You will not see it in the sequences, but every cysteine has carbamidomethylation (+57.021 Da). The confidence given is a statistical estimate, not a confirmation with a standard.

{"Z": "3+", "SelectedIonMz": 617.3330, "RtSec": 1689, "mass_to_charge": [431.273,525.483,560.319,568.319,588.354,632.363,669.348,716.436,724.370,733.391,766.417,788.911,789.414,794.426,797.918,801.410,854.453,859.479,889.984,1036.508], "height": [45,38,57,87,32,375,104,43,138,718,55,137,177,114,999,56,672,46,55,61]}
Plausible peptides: {"AALESDTRVLAYEAGRK": "99%"}
Mods: none
Formula: C79H132N24O27
Calculated mass: 1848.9694 Da
Matched intensity: 84%
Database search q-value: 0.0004
Neutral mass: 1848.977 Da
Matched peaks: [(431.273, "y4"), (560.319, "y5"), (632.363, "y11^2"), (733.391, "y13^2"), (788.911, "y14-18^2"), (789.414, "y14-17^2"), (794.426, "y7"), (797.918, "y14^2"), (854.453, "y15^2"), (889.984, "y16^2")]

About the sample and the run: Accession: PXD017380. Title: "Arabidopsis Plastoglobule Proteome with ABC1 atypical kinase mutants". Organism(s): Arabidopsis thaliana. Proteins were digested with trypsin. The instrument in this experiment was Q Exactive.